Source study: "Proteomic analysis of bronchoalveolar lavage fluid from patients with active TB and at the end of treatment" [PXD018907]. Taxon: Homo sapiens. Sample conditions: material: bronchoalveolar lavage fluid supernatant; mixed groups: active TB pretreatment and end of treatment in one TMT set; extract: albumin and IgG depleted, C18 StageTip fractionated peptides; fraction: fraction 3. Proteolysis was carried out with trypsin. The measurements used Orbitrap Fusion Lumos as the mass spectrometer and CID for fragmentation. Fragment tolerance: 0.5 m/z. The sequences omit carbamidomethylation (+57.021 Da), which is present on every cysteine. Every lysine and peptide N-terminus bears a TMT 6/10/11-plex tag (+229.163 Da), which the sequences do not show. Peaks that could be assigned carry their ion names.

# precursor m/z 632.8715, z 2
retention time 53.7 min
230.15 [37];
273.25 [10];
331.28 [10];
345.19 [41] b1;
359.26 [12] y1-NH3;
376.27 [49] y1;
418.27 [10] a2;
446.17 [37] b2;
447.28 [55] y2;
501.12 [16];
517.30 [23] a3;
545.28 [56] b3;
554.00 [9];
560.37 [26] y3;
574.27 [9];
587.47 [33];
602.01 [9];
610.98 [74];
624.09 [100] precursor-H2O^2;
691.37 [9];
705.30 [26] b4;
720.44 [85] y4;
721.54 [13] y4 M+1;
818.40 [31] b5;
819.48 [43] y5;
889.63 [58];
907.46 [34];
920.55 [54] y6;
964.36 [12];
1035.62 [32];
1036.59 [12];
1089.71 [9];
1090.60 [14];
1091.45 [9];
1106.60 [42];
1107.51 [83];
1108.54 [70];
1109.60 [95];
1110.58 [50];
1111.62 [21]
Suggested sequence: DTVCLAK (prob. 0.99)
Modifications: only the fixed ones
Elemental formula: C49[13C]8H99N11[15N]2O16S
Calculated monoisotopic mass: 1263.7263 Da
Precursor mass error: +1.7 ppm
Share of listed intensity explained: 47%
Bonds covered: 6 of 6
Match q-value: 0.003
Specificity: one end was not made by the enzyme